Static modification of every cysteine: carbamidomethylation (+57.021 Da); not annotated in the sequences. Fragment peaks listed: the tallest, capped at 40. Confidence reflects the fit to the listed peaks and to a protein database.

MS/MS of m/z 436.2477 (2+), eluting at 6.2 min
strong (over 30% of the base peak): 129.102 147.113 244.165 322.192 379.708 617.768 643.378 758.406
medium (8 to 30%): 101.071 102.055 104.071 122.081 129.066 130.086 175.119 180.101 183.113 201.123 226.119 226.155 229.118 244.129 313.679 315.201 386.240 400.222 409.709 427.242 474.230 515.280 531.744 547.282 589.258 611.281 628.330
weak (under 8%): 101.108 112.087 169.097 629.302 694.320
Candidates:
1) IDKEAAPK: 99%
Modifications: none; Monoisotopic mass: 870.4811 Da; Share of listed intensity explained: 73%; Backbone bonds with an ion: 7 of 7; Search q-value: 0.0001; Measured neutral mass: 870.481 Da
Fragment matches: 101.108 = imm(K); 102.055 = imm(E); 129.102 = y1-H2O; 130.086 = y1-NH3; 147.113 = y1; 169.097 = int AP; 201.123 = a2; 226.155 = y2-H2O; 229.118 = b2; 244.129 = int DK; 244.165 = y2; 313.679 = y6-NH3++; 315.201 = y3; 322.192 = y6++; 379.708 = y7++; 386.240 = y4; 400.222 = int KEAA; 427.242 = parent-H2O++; 515.280 = y5; 628.330 = b6; 643.378 = y6; 758.406 = y7

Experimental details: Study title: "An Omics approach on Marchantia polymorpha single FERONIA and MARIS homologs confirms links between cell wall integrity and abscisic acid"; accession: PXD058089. Sample: Marchantia polymorpha. Sample details: run type: fraction series; material: thallus with rhizoids; pooled conditions: Tak-1, Tak-2, Mpfer-1, Mpmri-1; extract: strong cation exchange fractionation; fraction: SCX fraction 6. Protease for the digest: trypsin. Measured on Q Exactive Plus (HCD).